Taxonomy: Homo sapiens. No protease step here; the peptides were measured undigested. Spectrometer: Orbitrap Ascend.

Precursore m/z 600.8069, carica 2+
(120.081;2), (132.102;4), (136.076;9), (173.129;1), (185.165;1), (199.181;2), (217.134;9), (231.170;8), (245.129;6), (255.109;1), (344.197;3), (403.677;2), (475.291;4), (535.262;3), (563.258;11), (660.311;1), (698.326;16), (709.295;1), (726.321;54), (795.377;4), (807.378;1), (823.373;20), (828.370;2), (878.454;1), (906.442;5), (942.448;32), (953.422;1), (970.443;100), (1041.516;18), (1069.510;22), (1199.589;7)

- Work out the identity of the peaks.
  - y(1), 132.102
- y(2), 231.170
- y(4), 475.291
- b(4), 563.258
- b(5), 726.321
- b(6), 823.373
- b(7), 970.443
- b(8), 1069.510
- b(8)²⁺, 535.262
- b(2)-NH3, 255.109
- b(5)-NH3, 709.295
- b(6)-NH3²⁺, 403.677
- b(7)-NH3, 953.422
- a(5), 698.326
- a(6), 795.377
- a(7), 942.448
- a(8), 1041.516
- internal PF-CO, 217.134
- internal PF, 245.129
- internal PFV, 344.197
- imm(F), 120.081
- imm(Y), 136.076

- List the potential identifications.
  1. DRYQYPFVL [99%]

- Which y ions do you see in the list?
  y1, y2 and y4.

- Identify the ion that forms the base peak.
  mz=970.443; ion=b(7); description=the first 7 residues (DRYQYPF), charge 1+

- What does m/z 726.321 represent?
  That peak, m/z 726.321, is b(5): the first 5 residues (DRYQY), charge 1+.

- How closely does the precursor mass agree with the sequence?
  The calculated m/z comes out at 600.8060, for an error of +1.4 ppm.